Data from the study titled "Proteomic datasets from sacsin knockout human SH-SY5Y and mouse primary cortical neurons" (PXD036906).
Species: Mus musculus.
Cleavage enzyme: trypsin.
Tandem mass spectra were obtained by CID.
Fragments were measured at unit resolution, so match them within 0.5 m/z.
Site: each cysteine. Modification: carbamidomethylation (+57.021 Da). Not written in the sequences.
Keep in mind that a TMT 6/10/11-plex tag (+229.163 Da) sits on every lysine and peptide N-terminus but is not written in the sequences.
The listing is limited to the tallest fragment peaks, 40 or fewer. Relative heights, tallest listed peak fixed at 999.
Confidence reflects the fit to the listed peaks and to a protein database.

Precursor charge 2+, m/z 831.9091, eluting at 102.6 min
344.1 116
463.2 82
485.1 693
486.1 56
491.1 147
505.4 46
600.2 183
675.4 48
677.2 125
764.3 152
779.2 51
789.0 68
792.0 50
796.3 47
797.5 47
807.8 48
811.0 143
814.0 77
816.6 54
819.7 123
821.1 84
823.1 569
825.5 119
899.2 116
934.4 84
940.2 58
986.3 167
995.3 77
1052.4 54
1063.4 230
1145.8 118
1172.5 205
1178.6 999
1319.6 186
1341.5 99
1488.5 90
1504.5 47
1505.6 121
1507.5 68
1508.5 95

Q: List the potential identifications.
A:
* NFWSGLEDYFR, probability 0.99

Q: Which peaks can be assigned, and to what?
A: 344.1 (b1); 463.2 (a2); 485.1 (y3); 486.1 (y3+i); 491.1 (b2); 600.2 (y4); 677.2 (b3); 764.3 (b4); 823.1 (parent-H2O^2); 899.2 (y7); 934.4 (b6); 986.3 (y8); 1063.4 (b7); 1172.5 (y9); 1178.6 (b8); 1319.6 (y10); 1341.5 (b9); 1488.5 (b10)

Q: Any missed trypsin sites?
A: No.

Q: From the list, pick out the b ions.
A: b1, b2, b3, b4, b6, b7, b8, b9 and b10.

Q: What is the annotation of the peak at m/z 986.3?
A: Identity of m/z 986.3: y8 - the last 8 residues (SGLEDYFR), charge 1+.